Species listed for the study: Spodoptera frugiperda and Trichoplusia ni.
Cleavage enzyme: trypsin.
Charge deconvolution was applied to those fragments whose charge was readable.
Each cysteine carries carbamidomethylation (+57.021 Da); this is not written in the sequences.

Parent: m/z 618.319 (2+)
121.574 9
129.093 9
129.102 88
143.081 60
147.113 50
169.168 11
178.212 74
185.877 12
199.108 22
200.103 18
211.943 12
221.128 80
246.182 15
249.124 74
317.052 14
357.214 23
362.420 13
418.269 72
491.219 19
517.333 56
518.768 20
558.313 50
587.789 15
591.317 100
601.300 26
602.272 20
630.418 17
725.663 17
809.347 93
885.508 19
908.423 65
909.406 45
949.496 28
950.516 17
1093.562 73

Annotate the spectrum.
y1 147.113, y2 246.182, y4 418.269, y5 517.333, y6 630.418, y9 949.496, y10++ 518.768, y11 1093.562, b2 143.081, b3 200.103, y1-H2O 129.102, y9-CH4SO 885.508

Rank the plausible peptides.
AAGSGDM(ox)IVATVK 99%

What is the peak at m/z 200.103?
Ion: b3. m/z: 200.103. Corresponds to the first 3 residues (AAG), charge 1+.